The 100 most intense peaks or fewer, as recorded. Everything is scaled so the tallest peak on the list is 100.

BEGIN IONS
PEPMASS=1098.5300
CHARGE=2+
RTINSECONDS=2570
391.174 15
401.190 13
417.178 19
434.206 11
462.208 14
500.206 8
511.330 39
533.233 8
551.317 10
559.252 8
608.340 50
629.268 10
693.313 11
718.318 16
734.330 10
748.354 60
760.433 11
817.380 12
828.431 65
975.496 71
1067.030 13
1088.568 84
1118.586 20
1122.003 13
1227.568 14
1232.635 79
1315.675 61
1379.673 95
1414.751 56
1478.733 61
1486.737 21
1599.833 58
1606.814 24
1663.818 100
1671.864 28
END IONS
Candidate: FAGDAAGGAVM(+15.99)GSIFGYGSGLFK (prob. 0.90)
Calculated monoisotopic mass: 2195.0357 Da
Precursor mass error: +4.4 ppm
Explained intensity: 63%
Bond coverage: 10 of 22
From protein: Chloroplastic import inner membrane translocase subunit TIM22-2 (TIM22-2, Q94EH2)
Location: 51-73
Taxon: Arabidopsis thaliana
Measured neutral mass: 2195.045 Da
Identified fragments: y5+ = 551.317 | y6+ +G = 608.340 | y8+ +GY = 828.431 | y9+ +F = 975.496 | y10+ +I = 1088.568 | y12+ +GS = 1232.635 | y13+ +M(+15.99) = 1379.673 | y14+ +V = 1478.733 | y16+ +GA = 1606.814 | y17+ +G = 1663.818 | b6+ = 533.233 | b9+ +GGA = 718.318 | b10+ +V = 817.380 | y13-CH4SO+ = 1315.675 | b8-H2O+ = 629.268

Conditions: Species sampled: Arabidopsis thaliana. Recorded for this sample: strain: Col-0; time: 2.5 weeks growth; medium: soil, 16 hour photoperiod. Enzymatic digestion was performed using trypsin. Source instrument: Q Exactive.